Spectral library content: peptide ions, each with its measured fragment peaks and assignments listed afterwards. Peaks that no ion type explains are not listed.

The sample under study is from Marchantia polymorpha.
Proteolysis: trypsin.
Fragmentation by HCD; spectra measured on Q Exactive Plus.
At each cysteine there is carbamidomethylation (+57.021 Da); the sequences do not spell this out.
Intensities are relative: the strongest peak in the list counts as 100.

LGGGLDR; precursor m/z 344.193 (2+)
m/z: 112.087; Int: 2 "immonium R-NH3" | m/z: 143.118; Int: 19 "a2" | m/z: 158.092; Int: 3 "y1-NH3" | m/z: 171.113; Int: 4 "b2" | m/z: 175.119; Int: 39 "y1" | m/z: 200.139; Int: 19 "a3" | m/z: 210.124; Int: 9 "b3-H2O" | m/z: 228.134; Int: 2 "b3" |
m/z: 230.629; Int: 2 "y4 2+" | m/z: 267.145; Int: 2 "b4-H2O" | m/z: 273.119; Int: 9 "y2-NH3" | m/z: 286.140; Int: 1 "int. GLD" | m/z: 290.145; Int: 35 "y2" | m/z: 335.187; Int: 53 "prec-H2O 2+" | m/z: 380.230; Int: 1 "b5-H2O" | m/z: 403.230; Int: 6 "y3" |
m/z: 442.239; Int: 1 "y4-H2O" | m/z: 443.222; Int: 4 "y4-NH3" | m/z: 460.251; Int: 100 "y4" | m/z: 495.256; Int: 4 "b6-H2O" | m/z: 574.291; Int: 2 "y6"
Match confidence: 99%